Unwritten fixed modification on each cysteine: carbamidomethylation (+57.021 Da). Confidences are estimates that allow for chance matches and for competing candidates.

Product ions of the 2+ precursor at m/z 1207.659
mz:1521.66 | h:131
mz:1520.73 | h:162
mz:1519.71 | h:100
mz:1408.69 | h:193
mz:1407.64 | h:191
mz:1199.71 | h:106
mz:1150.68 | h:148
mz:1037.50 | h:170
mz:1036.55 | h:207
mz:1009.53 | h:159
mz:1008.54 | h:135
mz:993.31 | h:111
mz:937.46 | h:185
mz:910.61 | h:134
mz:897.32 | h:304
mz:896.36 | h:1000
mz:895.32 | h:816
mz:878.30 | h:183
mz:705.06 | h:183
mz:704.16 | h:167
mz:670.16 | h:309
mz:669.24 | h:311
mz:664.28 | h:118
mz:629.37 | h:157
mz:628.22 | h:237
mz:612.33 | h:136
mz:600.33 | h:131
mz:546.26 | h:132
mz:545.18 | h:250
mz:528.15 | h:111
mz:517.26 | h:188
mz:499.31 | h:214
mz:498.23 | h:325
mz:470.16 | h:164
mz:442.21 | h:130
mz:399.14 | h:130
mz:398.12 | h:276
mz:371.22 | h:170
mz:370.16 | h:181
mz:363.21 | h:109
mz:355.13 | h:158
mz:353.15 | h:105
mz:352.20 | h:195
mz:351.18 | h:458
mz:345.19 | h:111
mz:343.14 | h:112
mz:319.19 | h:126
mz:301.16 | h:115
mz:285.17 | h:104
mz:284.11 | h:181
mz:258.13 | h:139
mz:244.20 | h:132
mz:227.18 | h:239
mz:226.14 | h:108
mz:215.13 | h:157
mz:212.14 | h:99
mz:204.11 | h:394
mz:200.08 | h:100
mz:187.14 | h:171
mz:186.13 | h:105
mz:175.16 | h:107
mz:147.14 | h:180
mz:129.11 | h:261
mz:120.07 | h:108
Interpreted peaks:
147.14: y(1) +K
204.11: y(2) +G
351.18: y(3) +F
498.23: y(4) +F
612.33: y(5) +N
669.24: y(6) +G
895.32: y(8) +PE
215.13: b(2) +TI
628.22: b(5) +EQR
937.46: b(8) +PLV
1036.55: b(9) +V
1519.71: b(13)
129.11: y(1)-H2O
186.13: y(2)-H2O
878.30: y(8)-NH3
600.33: a(5)
187.14: a(2) or y(2)-NH3
1008.54: y(9) or a(9)
120.07: imm F
1037.50: b(9) isotope
Proposed sequence: TIEQRPLVVLQEIPEGNFFGK
ID confidence: 0.99
Molecular formula: C111H176N28O32; Theoretical neutral mass: 2413.3005 Da; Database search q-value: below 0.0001; Stretches of unproven order: T1-I2, E3-R5, P6-V8, L10-I13, P14-E15

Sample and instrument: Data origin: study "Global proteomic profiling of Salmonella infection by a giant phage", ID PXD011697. Sample: Salmonella phage SPN3US. Sample details: material: cells; medium: M9CA medium with glucose. Proteolysis was carried out with trypsin. Instrument = Orbitrap Fusion Lumos. MS2 resolution: low (0.5 m/z tolerance).